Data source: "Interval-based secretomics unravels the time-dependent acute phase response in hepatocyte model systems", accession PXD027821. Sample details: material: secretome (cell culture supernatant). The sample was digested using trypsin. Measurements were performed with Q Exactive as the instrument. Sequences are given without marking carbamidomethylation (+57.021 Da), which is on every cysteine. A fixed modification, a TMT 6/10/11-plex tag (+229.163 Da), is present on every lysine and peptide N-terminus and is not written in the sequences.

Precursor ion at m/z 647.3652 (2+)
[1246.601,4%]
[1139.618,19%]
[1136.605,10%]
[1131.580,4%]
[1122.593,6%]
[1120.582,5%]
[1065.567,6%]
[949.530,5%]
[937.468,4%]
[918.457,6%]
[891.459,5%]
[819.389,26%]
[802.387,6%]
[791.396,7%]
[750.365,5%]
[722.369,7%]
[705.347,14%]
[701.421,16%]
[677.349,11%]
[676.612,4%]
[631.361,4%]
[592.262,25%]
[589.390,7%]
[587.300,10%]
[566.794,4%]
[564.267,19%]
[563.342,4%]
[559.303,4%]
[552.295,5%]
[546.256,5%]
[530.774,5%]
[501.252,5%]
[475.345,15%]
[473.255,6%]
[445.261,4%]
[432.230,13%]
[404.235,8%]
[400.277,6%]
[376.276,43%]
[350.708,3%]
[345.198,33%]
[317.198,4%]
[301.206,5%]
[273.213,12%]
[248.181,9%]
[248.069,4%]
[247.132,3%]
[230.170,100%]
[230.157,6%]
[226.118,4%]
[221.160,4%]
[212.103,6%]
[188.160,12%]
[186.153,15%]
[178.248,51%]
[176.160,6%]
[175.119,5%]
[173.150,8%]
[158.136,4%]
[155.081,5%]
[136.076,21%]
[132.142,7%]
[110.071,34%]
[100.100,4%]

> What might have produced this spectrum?
DSCLNVK (firm)

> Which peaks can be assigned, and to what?
- 230.170: intact tag
- 376.276: y1
- 345.198: b1
- 819.389: b5
- 592.262: b3
- 564.267: a3
- 475.345: y2
- 705.347: b4
- 432.230: b2
- 677.349: a4
- 404.235: a2
- 589.390: y3
- 791.396: a5
- 918.457: b6
- 949.530: y6